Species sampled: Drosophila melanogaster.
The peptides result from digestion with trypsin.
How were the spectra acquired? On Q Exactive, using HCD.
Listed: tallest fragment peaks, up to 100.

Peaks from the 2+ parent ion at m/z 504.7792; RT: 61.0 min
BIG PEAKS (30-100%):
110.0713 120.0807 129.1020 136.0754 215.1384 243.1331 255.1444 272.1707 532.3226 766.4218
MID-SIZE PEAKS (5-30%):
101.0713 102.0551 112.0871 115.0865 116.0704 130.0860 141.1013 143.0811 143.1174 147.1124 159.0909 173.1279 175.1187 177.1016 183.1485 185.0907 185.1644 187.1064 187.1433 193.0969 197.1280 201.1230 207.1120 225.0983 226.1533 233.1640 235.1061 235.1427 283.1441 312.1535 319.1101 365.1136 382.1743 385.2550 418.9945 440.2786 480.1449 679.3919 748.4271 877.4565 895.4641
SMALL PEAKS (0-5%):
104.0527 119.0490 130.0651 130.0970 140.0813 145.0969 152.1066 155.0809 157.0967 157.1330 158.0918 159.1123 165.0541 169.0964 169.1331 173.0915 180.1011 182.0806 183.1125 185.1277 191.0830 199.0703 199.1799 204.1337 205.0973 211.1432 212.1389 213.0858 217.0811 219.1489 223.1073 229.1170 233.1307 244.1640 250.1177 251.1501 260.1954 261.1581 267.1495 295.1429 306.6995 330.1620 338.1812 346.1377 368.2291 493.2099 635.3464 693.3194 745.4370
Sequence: LESFFIPR
Confidence in the match: 99%
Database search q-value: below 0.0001; Organism: Drosophila melanogaster; Residues the ladder does not order: none
Assignments:
102.0551  immonium E
112.0871  immonium R-NH3
120.0807  immonium F
158.0918  y1-NH3
175.1187  y1
183.1485  int(IP-CO)
199.0703  int(ES-H2O)
207.1120  int(SF-CO)
211.1432  int(IP)
215.1384  a2
217.0811  int(ES)
233.1640  int(FI-CO)
235.1061  int(SF)
243.1331  b2
255.1444  y2-NH3
261.1581  int(FI)
267.1495  int(FF-CO)
272.1707  y2
295.1429  int(FF)
312.1535  b3-H2O
330.1620  b3
368.2291  y3-NH3
382.1743  int(SFF)
385.2550  y3
532.3226  y4
679.3919  y5
766.4218  y6
877.4565  y7-H2O
895.4641  y7